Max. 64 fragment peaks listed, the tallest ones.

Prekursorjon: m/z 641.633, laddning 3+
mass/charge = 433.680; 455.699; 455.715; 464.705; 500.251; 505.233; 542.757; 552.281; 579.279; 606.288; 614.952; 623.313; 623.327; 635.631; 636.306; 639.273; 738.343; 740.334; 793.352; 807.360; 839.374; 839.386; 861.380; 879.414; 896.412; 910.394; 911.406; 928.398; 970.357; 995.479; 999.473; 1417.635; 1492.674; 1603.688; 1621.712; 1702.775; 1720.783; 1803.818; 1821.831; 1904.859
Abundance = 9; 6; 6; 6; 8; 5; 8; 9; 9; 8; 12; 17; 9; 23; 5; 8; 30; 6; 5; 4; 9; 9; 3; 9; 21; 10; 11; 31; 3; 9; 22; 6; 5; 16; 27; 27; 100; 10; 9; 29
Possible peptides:
  TTVEGHTDSVGTDAYNQK - almost certain, 99%
Modified residues: none
Molecular formula: C79H123N23O33
Matched intensity: 72%
Cleavages seen: 10 of 17
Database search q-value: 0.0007
Stretches of unproven order: G5-S9, Y15-K18
Assignments:
y16 1720.783
b9 928.398
y6 738.343
y16-H2O 1702.775
y15 1621.712
prec-H2O+++ 635.631
y8 896.412
y5 623.313
y15-H2O 1603.688
y17++ 911.406
b9-H2O 910.394
y17-H2O 1803.818
y7 839.386
y17 1821.831
y4 552.281
y9 995.479
y5-NH3 606.288
b11++ 542.757
b9++ 464.705
y13-H2O 1417.635
b9-H2O++ 455.699
b10-H2O++ 505.233
y14 1492.674

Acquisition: Cleavage enzyme: trypsin. The measurements were made on timsTOF HT.